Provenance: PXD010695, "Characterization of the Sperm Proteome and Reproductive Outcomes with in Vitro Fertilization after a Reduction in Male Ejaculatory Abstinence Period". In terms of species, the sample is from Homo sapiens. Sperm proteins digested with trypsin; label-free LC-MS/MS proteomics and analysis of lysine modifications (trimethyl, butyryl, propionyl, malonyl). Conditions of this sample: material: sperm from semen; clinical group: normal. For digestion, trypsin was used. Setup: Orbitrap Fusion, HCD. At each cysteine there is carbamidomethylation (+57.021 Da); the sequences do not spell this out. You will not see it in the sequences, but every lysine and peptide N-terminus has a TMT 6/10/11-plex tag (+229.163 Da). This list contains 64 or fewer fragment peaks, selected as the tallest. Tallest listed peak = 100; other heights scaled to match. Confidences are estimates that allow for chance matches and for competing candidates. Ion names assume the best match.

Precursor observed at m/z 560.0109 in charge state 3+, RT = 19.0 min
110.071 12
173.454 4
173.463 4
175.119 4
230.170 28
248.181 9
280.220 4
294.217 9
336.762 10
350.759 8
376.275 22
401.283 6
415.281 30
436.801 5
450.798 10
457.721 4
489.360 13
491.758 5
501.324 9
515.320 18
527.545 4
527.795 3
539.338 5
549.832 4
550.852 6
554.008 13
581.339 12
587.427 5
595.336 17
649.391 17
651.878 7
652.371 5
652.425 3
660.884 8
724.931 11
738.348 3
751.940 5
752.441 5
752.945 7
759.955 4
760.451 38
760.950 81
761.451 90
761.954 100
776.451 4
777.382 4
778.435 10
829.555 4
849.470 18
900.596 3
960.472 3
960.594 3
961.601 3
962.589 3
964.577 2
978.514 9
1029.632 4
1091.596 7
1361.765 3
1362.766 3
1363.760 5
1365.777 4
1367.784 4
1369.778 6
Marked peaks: whole tag 230.170 | b(1)^2+ 294.217 | b(2)^2+ 350.759 | y(1) 376.275 | b(3)^2+ 415.281 | b(4)^2+ 450.798 | y(2) 489.360 | b(5)^2+ 515.320 | prec-18^3+ 554.008 | b(1) 587.427 | b(6)^2+ 595.336 | y(3) 649.391 | b(7)^2+ 651.878 | y(4) 778.435 | b(3) 829.555 | y(5) 849.470 | b(4) 900.596 | y(6) 978.514 | b(5) 1029.632 | y(7) 1091.596
Assignment: KIEAECLK
How sure: 99%
Alternative assignments: n/a
PTMs: only the fixed ones
Chemical formula: C66[13C]12H135N14[15N]3O20S
Calculated monoisotopic mass: 1677.0104 Da
Matched intensity: 33%
Backbone bonds with an ion: 7 of 7
Protein's organism: Homo sapiens
Observed mass: 1677.011 Da